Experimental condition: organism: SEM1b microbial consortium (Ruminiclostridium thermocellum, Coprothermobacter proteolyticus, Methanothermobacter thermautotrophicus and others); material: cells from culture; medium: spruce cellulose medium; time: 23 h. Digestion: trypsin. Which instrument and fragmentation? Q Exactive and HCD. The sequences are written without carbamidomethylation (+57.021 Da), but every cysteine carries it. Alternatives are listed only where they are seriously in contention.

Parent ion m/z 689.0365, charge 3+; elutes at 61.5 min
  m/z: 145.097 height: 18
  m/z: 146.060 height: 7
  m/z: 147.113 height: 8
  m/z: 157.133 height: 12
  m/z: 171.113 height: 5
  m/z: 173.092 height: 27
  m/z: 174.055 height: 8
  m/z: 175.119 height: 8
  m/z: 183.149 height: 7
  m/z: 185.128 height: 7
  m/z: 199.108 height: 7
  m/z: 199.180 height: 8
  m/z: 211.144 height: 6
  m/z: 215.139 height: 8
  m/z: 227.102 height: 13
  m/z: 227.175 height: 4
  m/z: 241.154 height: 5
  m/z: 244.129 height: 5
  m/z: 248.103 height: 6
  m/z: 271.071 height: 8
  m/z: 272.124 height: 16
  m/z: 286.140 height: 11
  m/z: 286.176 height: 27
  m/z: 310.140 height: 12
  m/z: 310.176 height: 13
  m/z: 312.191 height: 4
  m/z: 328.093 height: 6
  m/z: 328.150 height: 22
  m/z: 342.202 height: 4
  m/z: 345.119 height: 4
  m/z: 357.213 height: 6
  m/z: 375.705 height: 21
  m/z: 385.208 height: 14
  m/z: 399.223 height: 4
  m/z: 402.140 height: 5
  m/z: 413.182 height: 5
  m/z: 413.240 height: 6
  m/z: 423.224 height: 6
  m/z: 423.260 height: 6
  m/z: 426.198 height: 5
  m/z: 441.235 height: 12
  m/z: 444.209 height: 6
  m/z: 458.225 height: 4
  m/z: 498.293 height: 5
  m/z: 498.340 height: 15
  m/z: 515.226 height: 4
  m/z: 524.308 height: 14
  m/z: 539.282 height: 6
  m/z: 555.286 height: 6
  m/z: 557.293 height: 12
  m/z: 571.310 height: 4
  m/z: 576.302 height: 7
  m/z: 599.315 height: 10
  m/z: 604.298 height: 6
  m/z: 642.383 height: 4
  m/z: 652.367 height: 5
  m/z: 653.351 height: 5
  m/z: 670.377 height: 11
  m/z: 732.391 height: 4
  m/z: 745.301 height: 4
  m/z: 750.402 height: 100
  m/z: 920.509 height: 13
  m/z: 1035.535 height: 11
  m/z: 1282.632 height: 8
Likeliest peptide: TAIIDGVIGW(+3.99)DGIPETLYK (0.85)
Modified residues: oxidation to kynurenine on W10 | Monoisotopic mass: 2064.0779 Da | Intensity explained: 75% | Cleavages seen: 13 of 18 | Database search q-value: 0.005 | Observed mass: 2064.088 Da
Fragment annotation:
- a2+, 145.097
- y1+, 147.113
- AI-CO internal, 157.133
- IG internal, 171.113
- b2+, 173.092
- IP-CO internal, 183.149
- AI internal, 185.128
- PE-CO internal, 199.108
- II-CO internal, 199.180
- IP internal, 211.144
- TL internal, 215.139
- PE internal, 227.102
- II internal, 227.175
- GW(+3.99) internal, 248.103
- DGV internal, 272.124
- IDG internal, 286.140
- b3+, 286.176
- PET-H2O internal, 310.140
- y2+, 310.176
- PET internal, 328.150
- IID internal, 342.202
- y6++, 375.705
- IDGV internal, 385.208
- IIDG internal, 399.223
- AIID internal, 413.240
- y3+, 423.260
- IPET internal, 441.235
- y4+, 524.308
- b6+, 571.310
- y10-H2O++, 604.298
- a7+, 642.383
- b7-H2O+, 652.367
- y5+, 653.351
- b7+, 670.377
- y6-H2O+, 732.391
- y6+, 750.402
- y8+, 920.509
- y9+, 1035.535
- y11+, 1282.632